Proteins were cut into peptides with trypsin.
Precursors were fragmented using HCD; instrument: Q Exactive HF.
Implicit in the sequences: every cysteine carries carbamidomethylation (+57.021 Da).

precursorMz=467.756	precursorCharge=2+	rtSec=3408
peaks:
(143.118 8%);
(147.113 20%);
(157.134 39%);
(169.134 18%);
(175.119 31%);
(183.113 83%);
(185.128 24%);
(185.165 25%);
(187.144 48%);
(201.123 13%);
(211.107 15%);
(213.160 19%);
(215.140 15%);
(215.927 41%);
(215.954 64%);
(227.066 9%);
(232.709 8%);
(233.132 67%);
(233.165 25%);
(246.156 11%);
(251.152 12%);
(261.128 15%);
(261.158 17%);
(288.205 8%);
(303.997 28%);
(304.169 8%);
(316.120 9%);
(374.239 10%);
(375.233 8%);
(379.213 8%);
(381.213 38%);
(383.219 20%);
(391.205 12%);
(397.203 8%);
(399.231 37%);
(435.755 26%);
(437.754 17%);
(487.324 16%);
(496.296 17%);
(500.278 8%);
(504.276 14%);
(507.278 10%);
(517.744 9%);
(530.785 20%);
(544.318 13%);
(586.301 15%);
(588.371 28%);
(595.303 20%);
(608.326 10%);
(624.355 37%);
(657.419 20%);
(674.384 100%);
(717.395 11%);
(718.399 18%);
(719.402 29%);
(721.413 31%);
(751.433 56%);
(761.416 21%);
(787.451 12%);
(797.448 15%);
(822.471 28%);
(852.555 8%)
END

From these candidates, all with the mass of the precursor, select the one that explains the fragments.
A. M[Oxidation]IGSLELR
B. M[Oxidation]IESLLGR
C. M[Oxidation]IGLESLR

C
Matched b and y ions per candidate: 4 for A, 3 for B and 6 for C.

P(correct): 99%
Assignments:
ion	m/z
y1 +R	175.119
y2 +L	288.205
y3 +S	375.233
y4 +E	504.276
y6 +GL	674.384
b2 +M[Oxidation]I	261.128
a2	233.132
p-CH4SO++	435.755
Further peaks fit a co-eluting peptide: LAYTLLNK [z=2] - y1 147.113, b2 185.128, y2 261.158, y3 374.239, y4 487.324, y5 588.371, y6 751.433, y7 822.471